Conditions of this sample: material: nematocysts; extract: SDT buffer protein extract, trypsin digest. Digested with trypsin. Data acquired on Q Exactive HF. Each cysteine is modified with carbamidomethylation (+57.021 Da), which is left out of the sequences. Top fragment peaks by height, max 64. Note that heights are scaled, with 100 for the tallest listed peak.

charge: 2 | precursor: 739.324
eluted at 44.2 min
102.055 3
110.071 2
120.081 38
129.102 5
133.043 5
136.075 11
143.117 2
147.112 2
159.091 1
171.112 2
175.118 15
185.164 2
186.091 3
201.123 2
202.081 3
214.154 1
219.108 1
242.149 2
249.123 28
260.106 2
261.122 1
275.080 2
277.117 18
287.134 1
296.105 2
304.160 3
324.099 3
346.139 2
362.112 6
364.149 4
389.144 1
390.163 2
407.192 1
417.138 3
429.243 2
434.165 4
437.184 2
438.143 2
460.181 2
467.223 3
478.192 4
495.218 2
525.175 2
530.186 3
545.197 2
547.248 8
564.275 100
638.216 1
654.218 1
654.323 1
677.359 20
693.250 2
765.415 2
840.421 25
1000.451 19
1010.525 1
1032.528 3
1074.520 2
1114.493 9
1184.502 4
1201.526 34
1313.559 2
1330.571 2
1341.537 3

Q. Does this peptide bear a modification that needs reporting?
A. None to report.

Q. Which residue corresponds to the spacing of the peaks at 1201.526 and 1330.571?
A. Observed difference: 129.045. Matching residue: glutamate (E). Residue mass: 129.043.

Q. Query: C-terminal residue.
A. R, that is, arginine.

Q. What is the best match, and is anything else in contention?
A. FESNCYIPYER - 0.99

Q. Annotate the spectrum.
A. [(564.275, "y4+"), (120.081, "F immonium"), (1201.526, "y9+"), (249.123, "a2+"), (840.421, "y6+"), (677.359, "y5+"), (1000.451, "y7+"), (277.117, "b2+"), (175.118, "y1+"), (136.075, "Y immonium"), (1114.493, "y8+"), (547.248, "y4-NH3+"), (362.112, "SNC internal"), (133.043, "C(cam) immonium"), (364.149, "b3+"), (1184.502, "y9-NH3+"), (478.192, "b4+"), (324.099, "CY internal"), (304.160, "y2+"), (202.081, "SN internal"), (467.223, "y3+"), (102.055, "E immonium"), (296.105, "CY-CO internal"), (437.184, "CYI internal"), (438.143, "NCY internal"), (275.080, "NC internal"), (346.139, "b3-H2O+"), (460.181, "b4-H2O+"), (1330.571, "y10+"), (525.175, "SNCY internal"), (390.163, "PYE internal"), (261.122, "PY internal"), (287.134, "y2-NH3+"), (638.216, "b5+")]